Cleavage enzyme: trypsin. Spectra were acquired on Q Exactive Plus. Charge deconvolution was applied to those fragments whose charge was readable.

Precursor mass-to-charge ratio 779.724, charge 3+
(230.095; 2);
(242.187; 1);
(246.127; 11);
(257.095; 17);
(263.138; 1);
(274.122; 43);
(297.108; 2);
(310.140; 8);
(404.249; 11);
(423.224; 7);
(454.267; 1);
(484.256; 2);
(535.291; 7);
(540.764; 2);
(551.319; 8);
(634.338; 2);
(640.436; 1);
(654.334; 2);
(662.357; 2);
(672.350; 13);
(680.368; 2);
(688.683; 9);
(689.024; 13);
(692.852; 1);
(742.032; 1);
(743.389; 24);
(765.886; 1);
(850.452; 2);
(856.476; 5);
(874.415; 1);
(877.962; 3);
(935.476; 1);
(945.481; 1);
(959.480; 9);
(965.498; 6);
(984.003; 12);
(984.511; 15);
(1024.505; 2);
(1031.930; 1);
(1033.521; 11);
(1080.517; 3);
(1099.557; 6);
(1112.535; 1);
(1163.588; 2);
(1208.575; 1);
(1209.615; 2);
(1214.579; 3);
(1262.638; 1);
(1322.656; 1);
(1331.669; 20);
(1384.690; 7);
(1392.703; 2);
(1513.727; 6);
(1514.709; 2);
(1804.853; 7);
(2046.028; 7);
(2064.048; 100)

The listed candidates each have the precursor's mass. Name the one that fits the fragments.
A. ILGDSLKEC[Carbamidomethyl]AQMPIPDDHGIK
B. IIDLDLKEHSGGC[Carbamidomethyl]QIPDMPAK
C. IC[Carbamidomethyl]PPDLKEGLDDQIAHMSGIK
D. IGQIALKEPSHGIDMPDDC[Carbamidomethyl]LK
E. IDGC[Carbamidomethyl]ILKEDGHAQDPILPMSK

C, that is, IC[Carbamidomethyl]PPDLKEGLDDQIAHMSGIK.

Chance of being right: 99%
Peak annotations:
m/z 2064.048: y(19)
m/z 274.122: b(2)
m/z 743.389: y(7)
m/z 984.511: y(9)
m/z 672.350: y(6)
m/z 984.003: y(18)²⁺
m/z 246.127: a(2)
m/z 404.249: y(4)
m/z 688.683: y(19)³⁺
m/z 551.319: internal-PPDLK
m/z 310.140: internal-PPD
m/z 2046.028: y(19)-H2O
m/z 423.224: internal-PPDL
m/z 535.291: y(5)
m/z 1384.690: y(13)
m/z 1513.727: y(14)
m/z 1099.557: y(10)
m/z 856.476: y(8)
m/z 1214.579: y(11)
m/z 877.962: y(16)²⁺
m/z 484.256: y(9)-NH3²⁺
m/z 654.334: y(6)-H2O
m/z 242.187: y(2)-H2O
m/z 454.267: internal-PDLK
m/z 935.476: y(17)²⁺
m/z 1112.535: y(20)²⁺
m/z 742.032: y(20)³⁺
m/z 692.852: y(13)²⁺